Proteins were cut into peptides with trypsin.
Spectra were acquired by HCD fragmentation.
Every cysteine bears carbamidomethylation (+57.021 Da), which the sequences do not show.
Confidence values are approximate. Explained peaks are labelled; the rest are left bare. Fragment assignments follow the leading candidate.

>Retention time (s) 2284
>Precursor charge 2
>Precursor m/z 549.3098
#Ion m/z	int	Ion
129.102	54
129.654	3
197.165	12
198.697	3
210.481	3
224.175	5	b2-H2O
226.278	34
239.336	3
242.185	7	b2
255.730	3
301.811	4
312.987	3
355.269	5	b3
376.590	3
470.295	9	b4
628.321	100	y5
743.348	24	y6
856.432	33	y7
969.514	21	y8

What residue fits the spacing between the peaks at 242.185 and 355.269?
Subtraction gives 113.084, which matches the residue mass of leucine or isoleucine (L/I) (113.084).

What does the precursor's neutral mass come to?
1096.605 Da, obtained as 2 × (m/z − 1.00728).

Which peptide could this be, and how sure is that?
- KLIDPVCPR (confident)

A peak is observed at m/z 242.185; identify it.
m/z 242.185 is identified as b2, representing the first 2 residues (KL), charge 1+.